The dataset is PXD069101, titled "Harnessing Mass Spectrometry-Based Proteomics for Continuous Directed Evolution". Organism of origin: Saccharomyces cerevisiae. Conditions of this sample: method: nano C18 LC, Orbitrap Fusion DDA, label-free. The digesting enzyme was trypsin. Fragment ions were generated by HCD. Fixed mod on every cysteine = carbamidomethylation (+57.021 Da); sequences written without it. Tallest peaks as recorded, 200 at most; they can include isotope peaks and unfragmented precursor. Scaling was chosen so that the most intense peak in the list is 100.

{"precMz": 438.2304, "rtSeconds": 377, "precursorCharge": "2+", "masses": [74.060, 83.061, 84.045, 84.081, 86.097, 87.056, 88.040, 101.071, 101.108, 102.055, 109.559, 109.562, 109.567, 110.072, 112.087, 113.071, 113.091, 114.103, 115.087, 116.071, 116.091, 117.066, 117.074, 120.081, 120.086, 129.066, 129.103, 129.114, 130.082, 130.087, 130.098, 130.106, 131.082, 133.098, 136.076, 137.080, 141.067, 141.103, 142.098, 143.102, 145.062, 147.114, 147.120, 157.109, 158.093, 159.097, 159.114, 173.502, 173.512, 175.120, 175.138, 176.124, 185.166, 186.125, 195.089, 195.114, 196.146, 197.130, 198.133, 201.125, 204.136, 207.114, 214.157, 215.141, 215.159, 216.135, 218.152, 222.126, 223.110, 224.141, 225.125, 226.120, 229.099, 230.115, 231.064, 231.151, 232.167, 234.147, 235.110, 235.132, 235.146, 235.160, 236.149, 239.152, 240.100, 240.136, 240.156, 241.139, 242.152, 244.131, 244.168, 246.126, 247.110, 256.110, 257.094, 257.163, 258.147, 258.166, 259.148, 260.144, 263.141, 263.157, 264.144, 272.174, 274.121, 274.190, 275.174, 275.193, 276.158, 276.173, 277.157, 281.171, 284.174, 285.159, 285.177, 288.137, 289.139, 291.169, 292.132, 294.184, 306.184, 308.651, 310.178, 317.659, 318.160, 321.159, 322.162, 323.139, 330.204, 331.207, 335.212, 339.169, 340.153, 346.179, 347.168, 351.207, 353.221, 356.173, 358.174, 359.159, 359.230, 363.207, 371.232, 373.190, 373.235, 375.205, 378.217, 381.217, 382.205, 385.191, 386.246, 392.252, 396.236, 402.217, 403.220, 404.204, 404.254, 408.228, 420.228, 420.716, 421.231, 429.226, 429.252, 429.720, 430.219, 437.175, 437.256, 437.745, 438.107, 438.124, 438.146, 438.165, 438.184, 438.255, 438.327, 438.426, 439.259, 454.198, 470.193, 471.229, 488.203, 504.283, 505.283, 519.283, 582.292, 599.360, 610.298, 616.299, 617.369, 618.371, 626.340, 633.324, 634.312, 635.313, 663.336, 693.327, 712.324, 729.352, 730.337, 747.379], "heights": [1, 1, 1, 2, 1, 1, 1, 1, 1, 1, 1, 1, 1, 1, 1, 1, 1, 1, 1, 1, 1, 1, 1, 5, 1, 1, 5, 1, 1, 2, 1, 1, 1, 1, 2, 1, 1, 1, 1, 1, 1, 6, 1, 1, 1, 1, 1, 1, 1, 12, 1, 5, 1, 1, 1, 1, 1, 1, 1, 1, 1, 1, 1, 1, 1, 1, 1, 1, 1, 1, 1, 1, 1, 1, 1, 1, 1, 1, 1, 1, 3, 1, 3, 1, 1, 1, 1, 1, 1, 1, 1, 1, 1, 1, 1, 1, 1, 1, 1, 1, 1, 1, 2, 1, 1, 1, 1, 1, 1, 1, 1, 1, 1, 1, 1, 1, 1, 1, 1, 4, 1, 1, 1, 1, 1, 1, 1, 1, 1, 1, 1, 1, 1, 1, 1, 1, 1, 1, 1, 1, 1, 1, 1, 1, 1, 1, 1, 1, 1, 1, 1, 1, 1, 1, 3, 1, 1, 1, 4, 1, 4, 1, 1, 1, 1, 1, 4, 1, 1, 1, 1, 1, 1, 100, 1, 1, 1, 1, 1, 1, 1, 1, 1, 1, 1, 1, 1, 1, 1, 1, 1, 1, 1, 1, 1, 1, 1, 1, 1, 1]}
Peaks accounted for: 147.114 y1, 129.103 y1-H2O, 84.081 Imm-K-NH3, 130.087 y1-NH3, 429.226 prec-H2O++, 429.720 prec-NH3++, 634.312 y5, 86.097 Imm-L/I, 404.254 y3, 258.147 y2-H2O, 214.157 a2, 84.045 Imm-E-H2O, 519.283 y4, 454.198 b4-H2O, 101.071 a1, 101.108 Imm-K, 317.659 y5++, 225.125 b2-NH3, 430.219 prec-NH3++ iso1, 276.158 y2, 102.055 Imm-E, 224.141 b2-H2O, 339.169 b3-H2O, 616.299 y5-H2O, 260.144 y4++, 88.040 Imm-D, 582.292 b5-H2O, 712.324 b6-NH3, 635.313 y5 iso1, 259.148 y2-H2O iso1, 242.152 b2, 356.173 b6-H2O++, 340.153 b3-NH3, 729.352 b6, 386.246 y3-H2O, 308.651 y5-H2O++, 215.159 a2 iso1, 318.160 y5++ iso1
Hits:
1. QLN[Deamidated]DKEK (0.99)
Mods: deamidation on N3 | Elemental formula: C36H62N10O15 | Error: +7.6 ppm | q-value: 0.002 | Source protein: Homocysteine/cysteine synthase (MET17, P06106) | Protein's organism: Saccharomyces cerevisiae